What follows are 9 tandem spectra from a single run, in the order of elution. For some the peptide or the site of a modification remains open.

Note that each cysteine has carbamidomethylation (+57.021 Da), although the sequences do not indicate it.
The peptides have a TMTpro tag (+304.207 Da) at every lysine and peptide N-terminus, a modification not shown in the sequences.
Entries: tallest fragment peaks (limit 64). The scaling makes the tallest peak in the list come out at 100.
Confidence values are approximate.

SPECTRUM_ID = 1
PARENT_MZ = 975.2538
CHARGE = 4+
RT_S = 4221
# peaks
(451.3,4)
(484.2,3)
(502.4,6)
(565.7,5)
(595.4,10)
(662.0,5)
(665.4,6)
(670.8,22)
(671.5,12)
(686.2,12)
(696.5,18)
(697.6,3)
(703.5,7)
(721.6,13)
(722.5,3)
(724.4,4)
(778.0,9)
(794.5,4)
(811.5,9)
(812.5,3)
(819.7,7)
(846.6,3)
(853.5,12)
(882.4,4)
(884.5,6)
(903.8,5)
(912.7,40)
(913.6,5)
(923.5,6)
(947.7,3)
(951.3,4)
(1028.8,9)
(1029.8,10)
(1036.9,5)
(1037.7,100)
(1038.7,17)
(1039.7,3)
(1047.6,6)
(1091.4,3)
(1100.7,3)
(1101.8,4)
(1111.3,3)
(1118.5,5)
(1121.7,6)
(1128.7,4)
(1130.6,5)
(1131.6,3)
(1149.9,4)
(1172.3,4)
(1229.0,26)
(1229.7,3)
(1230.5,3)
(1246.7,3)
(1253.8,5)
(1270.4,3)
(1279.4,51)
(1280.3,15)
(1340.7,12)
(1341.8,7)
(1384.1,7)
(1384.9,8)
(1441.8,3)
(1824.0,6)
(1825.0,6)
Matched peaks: 451.3 (y_1), 595.4 (y_3), 670.8 (y_10^2), 696.5 (b_9^2), 721.6 (y_11^2), 724.4 (y_4), 778.0 (b_10^2), 794.5 (y_5-NH3), 811.5 (y_5), 812.5 (y_5 iso1), 884.5 (b_5), 912.7 (y_15^2), 1028.8 (b_12-H2O^2), 1037.7 (b_12^2), 1047.6 (b_6), 1121.7 (b_14^2), 1128.7 (y_16^2), 1130.6 (y_8), 1131.6 (y_8 iso1), 1172.3 (y_17^2), 1229.0 (b_16^2), 1253.8 (y_18^2), 1279.4 (b_17^2), 1340.7 (y_10), 1341.8 (y_10 iso1), 1824.0 (y_15), 1825.0 (y_15 iso1)
Peptide: YESSLYSQEYSKPADVTPLN(+0.98)GFSEGSK at M+1 (fairly confident, 90%)
Elemental formula: C156[13C]21H269N33[15N]6O58
Protein's organism: Homo sapiens

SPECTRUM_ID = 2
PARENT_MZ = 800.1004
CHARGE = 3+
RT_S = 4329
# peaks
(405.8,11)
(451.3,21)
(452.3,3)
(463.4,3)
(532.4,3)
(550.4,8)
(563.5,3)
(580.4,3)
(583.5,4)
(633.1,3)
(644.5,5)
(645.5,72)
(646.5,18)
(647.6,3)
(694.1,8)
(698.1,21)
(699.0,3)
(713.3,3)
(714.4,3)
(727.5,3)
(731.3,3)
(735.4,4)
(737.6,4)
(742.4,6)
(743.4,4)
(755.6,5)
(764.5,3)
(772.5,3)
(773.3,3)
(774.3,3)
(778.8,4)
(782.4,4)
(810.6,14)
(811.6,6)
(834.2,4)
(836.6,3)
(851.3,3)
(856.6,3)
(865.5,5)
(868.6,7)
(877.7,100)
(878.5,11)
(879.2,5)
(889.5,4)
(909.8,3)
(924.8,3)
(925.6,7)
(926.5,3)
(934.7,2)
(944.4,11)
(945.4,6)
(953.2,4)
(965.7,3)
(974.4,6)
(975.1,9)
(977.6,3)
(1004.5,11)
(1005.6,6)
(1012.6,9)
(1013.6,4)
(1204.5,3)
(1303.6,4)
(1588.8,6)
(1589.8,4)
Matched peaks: 405.8 (y_4^2), 451.3 (y_1), 452.3 (y_1 iso1), 463.4 (y_5^2), 550.4 (y_2), 645.5 (b_3), 646.5 (b_3 iso1), 694.1 (b_10^2), 698.1 (y_10^2), 742.4 (b_4), 755.6 (y_11^2), 810.6 (y_4), 811.6 (y_4 iso1), 877.7 (y_13^2), 889.5 (b_5), 1004.5 (b_6), 1005.6 (b_6 iso1), 1012.6 (y_6), 1013.6 (y_6 iso1), 1588.8 (b_12), 1589.8 (b_12 iso1)
Peptide: NLIPM(+15.99)DPN(+0.98)GLSDPYVK (fairly confident, 90%)
Elemental formula: C95[13C]14H174N20[15N]4O33S
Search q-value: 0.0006

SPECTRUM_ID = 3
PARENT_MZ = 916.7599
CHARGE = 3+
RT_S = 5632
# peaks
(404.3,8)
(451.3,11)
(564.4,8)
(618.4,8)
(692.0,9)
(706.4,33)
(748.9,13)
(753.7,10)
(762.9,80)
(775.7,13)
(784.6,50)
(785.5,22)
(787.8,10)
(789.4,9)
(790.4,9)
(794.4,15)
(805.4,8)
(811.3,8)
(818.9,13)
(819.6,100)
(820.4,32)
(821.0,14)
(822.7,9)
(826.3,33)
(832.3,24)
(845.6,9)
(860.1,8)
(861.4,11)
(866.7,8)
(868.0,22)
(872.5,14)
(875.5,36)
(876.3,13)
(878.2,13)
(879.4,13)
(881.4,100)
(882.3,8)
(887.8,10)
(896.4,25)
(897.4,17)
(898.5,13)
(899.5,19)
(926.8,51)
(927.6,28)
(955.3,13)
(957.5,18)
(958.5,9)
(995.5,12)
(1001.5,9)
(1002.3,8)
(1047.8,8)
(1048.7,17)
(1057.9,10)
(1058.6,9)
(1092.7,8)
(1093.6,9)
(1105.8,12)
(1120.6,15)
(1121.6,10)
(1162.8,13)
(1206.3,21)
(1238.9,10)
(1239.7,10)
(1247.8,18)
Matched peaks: 404.3 (b_1), 784.6 (b_10^2), 794.4 (b_4), 819.6 (b_11^2), 896.4 (y_8), 897.4 (y_8 iso1), 926.8 (b_13^2), 957.5 (b_5), 958.5 (b_5 iso1), 995.5 (y_9), 1048.7 (b_15^2), 1105.8 (b_16^2), 1120.6 (b_6), 1121.6 (b_6 iso1), 1162.8 (b_17^2), 1206.3 (b_18^2), 1247.8 (b_19-H2O^2)
Peptide: VYINYYDM(+15.99)NAAN(+0.98)VGWNNSTFA (tentative, 45%) or VYINYYDM(+15.99)N(+0.98)AANVGWNNSTFA (doubtful, 30%)

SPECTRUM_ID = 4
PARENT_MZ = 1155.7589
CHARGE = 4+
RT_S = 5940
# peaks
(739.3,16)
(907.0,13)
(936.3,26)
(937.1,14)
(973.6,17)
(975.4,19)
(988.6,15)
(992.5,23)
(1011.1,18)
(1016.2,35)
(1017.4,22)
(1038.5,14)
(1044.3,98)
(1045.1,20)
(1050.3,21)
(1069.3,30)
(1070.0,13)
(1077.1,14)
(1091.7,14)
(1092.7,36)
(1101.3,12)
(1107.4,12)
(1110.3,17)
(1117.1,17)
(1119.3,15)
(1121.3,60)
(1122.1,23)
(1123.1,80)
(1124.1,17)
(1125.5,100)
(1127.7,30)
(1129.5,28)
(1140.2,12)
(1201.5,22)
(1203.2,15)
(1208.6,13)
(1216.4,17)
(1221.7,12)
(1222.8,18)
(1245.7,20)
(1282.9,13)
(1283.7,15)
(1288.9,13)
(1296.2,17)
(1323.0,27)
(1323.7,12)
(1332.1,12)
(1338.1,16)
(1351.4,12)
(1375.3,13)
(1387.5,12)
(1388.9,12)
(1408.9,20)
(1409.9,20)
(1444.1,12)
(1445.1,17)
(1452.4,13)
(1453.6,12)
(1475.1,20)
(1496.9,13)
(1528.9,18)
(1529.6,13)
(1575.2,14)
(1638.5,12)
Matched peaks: 739.3 (y_6), 936.3 (b_14^2), 973.6 (y_8), 988.6 (y_17^2), 1016.2 (b_15^2), 1121.3 (b_17^2), 1216.4 (y_10), 1323.0 (b_20^2), 1351.4 (b_21^2), 1375.3 (y_23^2), 1408.9 (b_10), 1409.9 (b_10 iso1), 1444.1 (b_23^2), 1638.5 (b_26^2)
Peptide: EGVMEFLLANHPLDCPICDQGGECDLQDQSM(+15.99)MFGNDR at M+1 (leaning, 65%) or EGVMEFLLANHPLDCPICDQGGECDLQDQSMM(+15.99)FGNDR at M+1 (doubtful, 20%)
Protein's organism: Homo sapiens

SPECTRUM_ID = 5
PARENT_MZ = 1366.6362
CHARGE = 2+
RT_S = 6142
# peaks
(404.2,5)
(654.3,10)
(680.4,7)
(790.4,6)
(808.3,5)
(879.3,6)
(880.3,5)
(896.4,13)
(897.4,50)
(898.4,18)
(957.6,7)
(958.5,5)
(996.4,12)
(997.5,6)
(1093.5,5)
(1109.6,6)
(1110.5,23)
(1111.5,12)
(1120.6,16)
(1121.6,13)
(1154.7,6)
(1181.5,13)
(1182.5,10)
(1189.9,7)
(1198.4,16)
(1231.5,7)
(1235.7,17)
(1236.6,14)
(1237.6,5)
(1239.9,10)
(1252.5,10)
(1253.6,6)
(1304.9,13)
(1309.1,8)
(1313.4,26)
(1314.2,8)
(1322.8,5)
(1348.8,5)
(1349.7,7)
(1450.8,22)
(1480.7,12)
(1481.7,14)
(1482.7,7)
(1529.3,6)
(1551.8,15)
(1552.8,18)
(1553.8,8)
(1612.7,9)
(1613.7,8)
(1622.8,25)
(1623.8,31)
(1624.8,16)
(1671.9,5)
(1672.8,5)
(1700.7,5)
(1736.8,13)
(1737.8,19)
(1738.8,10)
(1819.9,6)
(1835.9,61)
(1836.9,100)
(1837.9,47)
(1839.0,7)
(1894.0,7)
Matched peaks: 404.2 (b_1), 654.3 (y_6), 680.4 (b_3), 879.3 (y_8-H2O), 897.4 (y_8), 898.4 (y_8 iso1), 957.6 (b_5), 958.5 (b_5 iso1), 996.4 (y_9), 997.5 (y_9 iso1), 1093.5 (y_10-NH3), 1110.5 (y_10), 1111.5 (y_10 iso1), 1120.6 (b_6), 1121.6 (b_6 iso1), 1181.5 (y_11), 1182.5 (y_11 iso1), 1235.7 (b_7), 1236.6 (b_7 iso1), 1252.5 (y_12), 1253.6 (y_12 iso1), 1349.7 (b_8-NH3), 1480.7 (b_9), 1481.7 (b_9 iso1), 1551.8 (b_10), 1552.8 (b_10 iso1), 1612.7 (y_15), 1613.7 (y_15 iso1), 1622.8 (b_11), 1623.8 (b_11 iso1), 1736.8 (b_12), 1835.9 (b_13)
Peptide: VYINYYDMNAANVGWN(+0.98)NSTFA (tentative, 45%) or VYINYYDMNAANVGWNN(+0.98)STFA (doubtful, 35%) or VYINYYDMNAAN(+0.98)VGWNNSTFA (doubtful, 10%)
Protein's organism: Homo sapiens

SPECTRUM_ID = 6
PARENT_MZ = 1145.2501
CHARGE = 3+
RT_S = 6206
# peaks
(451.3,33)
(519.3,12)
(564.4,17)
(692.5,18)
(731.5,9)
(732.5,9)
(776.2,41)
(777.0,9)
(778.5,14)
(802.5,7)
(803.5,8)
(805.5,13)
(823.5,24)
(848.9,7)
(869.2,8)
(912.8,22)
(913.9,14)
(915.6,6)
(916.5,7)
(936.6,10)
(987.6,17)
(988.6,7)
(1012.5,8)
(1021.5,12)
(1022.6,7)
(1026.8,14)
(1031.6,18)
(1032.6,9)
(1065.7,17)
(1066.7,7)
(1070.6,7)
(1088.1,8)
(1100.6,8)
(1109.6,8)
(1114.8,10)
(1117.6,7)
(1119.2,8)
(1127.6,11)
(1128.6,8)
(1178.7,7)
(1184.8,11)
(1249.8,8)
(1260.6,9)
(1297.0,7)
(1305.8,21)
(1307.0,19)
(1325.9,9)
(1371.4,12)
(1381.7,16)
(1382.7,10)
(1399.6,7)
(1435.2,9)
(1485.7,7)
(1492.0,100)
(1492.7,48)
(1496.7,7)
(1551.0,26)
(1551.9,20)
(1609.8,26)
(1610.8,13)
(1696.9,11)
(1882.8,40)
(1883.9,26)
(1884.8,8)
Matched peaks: 451.3 (y_1), 519.3 (b_2-NH3), 564.4 (y_2), 692.5 (y_3), 776.2 (y_10^2), 778.5 (b_4), 805.5 (b_12^2 or y_4-H2O), 823.5 (y_4), 848.9 (b_13^2), 869.2 (y_12^2), 912.8 (y_13^2), 936.6 (y_5), 1021.5 (b_7), 1022.6 (b_7 iso1), 1026.8 (y_15^2), 1065.7 (y_6), 1066.7 (y_6 iso1), 1119.2 (b_18-H2O^2), 1178.7 (y_7), 1184.8 (b_19^2), 1305.8 (b_21^2), 1325.9 (y_8), 1371.4 (b_22^2), 1381.7 (b_10), 1382.7 (b_10 iso1), 1435.2 (b_23^2), 1492.0 (b_24^2), 1496.7 (b_11), 1551.0 (y_10), 1551.9 (y_10 iso1), 1609.8 (b_12), 1610.8 (b_12 iso1), 1696.9 (b_13), 1882.8 (b_15), 1883.9 (b_15 iso1)
Peptide: ACIEN(+0.98)GASCIDISGEPQFLELMQLK at M+1 (fairly confident, 90%)
Elemental formula: C136[13C]14H244N32[15N]4O48S3
Protein's organism: Homo sapiens

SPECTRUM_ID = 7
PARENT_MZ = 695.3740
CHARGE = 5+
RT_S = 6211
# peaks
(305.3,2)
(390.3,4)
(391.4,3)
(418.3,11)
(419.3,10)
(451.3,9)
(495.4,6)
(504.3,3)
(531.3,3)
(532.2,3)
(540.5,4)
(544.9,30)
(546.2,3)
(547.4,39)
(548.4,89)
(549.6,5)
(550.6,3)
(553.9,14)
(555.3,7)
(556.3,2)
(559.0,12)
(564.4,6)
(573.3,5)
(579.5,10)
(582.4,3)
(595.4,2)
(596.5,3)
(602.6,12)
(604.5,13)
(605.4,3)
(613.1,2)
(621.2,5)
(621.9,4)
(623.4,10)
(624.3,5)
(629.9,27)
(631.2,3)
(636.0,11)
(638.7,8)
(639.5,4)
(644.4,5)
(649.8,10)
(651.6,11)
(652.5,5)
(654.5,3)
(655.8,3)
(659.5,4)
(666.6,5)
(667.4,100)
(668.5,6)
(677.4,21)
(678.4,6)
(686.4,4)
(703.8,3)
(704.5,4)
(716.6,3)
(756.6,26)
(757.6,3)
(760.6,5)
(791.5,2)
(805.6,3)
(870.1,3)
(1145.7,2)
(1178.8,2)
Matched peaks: 451.3 (y_1), 531.3 (b_2), 553.9 (b_7^2), 559.0 (y_8^2), 602.6 (y_9^2), 604.5 (b_8^2), 623.4 (y_3), 624.3 (y_3 iso1), 644.4 (b_3), 791.5 (b_4)
Peptide: EPLFESVTSLDSFGNLEVSPPVTVN(+0.98)GK at M+1 (doubtful, 35%)

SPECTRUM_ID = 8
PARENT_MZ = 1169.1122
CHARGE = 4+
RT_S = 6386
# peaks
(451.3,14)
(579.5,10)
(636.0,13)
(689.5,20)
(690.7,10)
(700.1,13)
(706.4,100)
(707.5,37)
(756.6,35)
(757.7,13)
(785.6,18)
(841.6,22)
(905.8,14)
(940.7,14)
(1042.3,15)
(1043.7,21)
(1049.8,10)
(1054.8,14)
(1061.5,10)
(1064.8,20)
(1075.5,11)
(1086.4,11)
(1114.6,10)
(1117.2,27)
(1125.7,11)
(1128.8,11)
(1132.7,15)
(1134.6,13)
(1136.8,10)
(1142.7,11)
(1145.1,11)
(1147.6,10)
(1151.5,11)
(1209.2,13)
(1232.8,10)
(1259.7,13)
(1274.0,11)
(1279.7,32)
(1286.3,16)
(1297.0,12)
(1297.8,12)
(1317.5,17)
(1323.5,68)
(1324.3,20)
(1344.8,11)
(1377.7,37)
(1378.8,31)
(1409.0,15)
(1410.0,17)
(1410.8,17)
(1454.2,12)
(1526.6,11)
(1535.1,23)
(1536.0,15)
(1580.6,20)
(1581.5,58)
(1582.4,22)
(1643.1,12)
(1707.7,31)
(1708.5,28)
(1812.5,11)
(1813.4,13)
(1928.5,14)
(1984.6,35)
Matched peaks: 451.3 (y_1), 689.5 (y_4-NH3), 700.1 (b_11^2), 706.4 (y_4), 707.5 (y_4 iso1), 756.6 (b_12^2), 841.6 (b_14^2 or b_6), 905.8 (b_15^2), 940.7 (b_7), 1043.7 (b_17^2), 1049.8 (y_7), 1117.2 (b_18^2), 1259.7 (y_9), 1410.0 (b_23^2), 1535.1 (b_25^2), 1581.5 (y_25^2), 1643.1 (b_27^2), 1707.7 (b_28^2), 1812.5 (b_30^2)
Peptide: GHSVVGVEISELGIQEFFTEQNLSYSEEPITEIPGTK at M+1 (leaning, 80%) or GHSVVGVEISELGIQEFFTEQN(+0.98)LSYSEEPITEIPGTK (doubtful, 5%)
Protein's organism: Homo sapiens

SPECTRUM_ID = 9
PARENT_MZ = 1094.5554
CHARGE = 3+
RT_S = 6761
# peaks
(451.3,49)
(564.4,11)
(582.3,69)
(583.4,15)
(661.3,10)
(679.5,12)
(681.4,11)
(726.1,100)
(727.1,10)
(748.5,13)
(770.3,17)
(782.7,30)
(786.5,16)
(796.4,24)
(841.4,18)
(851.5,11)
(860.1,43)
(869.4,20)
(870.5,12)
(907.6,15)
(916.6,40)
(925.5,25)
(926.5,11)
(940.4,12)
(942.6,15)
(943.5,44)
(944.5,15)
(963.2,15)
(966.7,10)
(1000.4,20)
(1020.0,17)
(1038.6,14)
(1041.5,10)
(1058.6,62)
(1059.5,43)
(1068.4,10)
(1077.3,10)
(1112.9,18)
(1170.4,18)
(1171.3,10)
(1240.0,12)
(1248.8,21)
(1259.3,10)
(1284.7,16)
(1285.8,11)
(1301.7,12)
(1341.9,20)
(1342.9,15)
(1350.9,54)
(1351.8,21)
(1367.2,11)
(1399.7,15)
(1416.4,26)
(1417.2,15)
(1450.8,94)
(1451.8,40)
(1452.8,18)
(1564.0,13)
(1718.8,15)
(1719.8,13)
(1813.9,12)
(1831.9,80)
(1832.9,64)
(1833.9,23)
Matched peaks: 451.3 (y_1), 564.4 (y_2-H2O), 582.3 (y_2), 583.4 (y_2 iso1), 679.5 (b_3), 681.4 (y_3), 726.1 (y_10^2), 782.7 (y_11^2), 786.5 (b_11^2), 796.4 (y_4), 860.1 (b_12^2), 916.6 (b_13^2), 925.5 (y_5), 943.5 (b_5), 944.5 (b_5 iso1), 1038.6 (y_6), 1041.5 (b_6-NH3), 1058.6 (b_6), 1059.5 (b_6 iso1), 1112.9 (y_17^2), 1170.4 (y_18^2 or b_18-H2O^2), 1284.7 (b_8), 1285.8 (b_8 iso1), 1350.9 (b_21^2), 1399.7 (b_9), 1416.4 (b_22^2), 1450.8 (y_10), 1451.8 (y_10 iso1), 1718.8 (b_12), 1719.8 (b_12 iso1), 1831.9 (b_13), 1832.9 (b_13 iso1)
Peptide: VFQTYDPEDN(+0.98)GFIPDSLLEDVMK (fairly confident, 90%)
Elemental formula: C136[13C]14H227N27[15N]4O48S
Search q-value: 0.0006
Protein's organism: Homo sapiens

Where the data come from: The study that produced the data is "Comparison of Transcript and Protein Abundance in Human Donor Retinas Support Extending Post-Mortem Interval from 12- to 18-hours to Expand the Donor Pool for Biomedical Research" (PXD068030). Sample organism: Homo sapiens. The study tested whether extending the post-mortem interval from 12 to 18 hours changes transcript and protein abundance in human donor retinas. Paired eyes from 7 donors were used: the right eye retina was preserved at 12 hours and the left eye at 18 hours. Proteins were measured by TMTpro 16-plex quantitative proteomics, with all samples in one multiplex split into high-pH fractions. Recorded for this sample: material: retina (macular punch inferior to fovea); mixed in multiplex: post-mortem interval 12 h and 18 h, 7 donors; fraction: high pH fraction 27% acetonitrile. Proteins were digested with trypsin. Instrument used: Orbitrap Eclipse. Fragmentation used: CID. Fragment m/z values are accurate only to about 0.5.